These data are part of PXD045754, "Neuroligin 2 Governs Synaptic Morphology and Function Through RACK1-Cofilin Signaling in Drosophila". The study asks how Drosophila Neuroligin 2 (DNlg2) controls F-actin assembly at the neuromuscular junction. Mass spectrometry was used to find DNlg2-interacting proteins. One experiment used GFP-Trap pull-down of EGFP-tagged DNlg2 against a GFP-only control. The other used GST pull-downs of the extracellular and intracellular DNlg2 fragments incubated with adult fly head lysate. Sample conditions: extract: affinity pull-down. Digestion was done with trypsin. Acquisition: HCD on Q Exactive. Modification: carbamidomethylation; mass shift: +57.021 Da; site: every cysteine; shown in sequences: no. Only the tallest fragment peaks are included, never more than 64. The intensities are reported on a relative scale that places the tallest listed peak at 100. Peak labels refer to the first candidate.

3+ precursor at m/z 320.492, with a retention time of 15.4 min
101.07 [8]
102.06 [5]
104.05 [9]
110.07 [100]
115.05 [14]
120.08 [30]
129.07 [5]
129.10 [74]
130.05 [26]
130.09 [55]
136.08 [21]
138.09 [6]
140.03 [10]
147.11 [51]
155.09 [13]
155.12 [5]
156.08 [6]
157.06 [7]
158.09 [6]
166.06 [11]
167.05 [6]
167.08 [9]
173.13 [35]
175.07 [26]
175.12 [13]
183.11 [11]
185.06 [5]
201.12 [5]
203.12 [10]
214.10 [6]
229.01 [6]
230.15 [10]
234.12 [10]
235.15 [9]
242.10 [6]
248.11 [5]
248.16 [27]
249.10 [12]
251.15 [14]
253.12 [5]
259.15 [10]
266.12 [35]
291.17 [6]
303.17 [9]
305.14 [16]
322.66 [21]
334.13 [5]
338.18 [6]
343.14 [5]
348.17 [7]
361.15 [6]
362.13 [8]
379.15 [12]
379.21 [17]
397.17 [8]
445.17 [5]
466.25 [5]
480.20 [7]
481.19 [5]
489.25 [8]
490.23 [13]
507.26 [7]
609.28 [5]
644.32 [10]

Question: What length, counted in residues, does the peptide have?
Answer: 8 residues.

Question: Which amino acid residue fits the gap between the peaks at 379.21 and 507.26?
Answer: Measured gap 128.05 versus residue mass 128.06: a match to glutamine (Q).

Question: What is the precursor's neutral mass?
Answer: 958.454 Da. Working: subtract the proton mass 1.00728 from the m/z, then multiply by 3.

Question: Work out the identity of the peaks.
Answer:
y1: 147.11
y2: 248.16
y3: 379.21
y4: 507.26
y5: 644.32
y5++: 322.66
y1-H2O: 129.10
y1-NH3: 130.09
y2-H2O: 230.15
y4-H2O: 489.25
y4-NH3: 490.23
b2-H2O: 185.06
a2: 175.07
int SIH: 338.18
int HQM: 397.17
imm(Q): 101.07
imm(M): 104.05
imm(H): 110.07

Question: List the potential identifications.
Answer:
- DSIHQMTK: near certain, 99%

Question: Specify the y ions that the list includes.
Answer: y1, y2, y3, y4 and y5.

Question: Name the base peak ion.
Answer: That's imm(H) at m/z 110.07, in other words the immonium ion of histidine.

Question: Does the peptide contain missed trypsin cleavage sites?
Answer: Zero.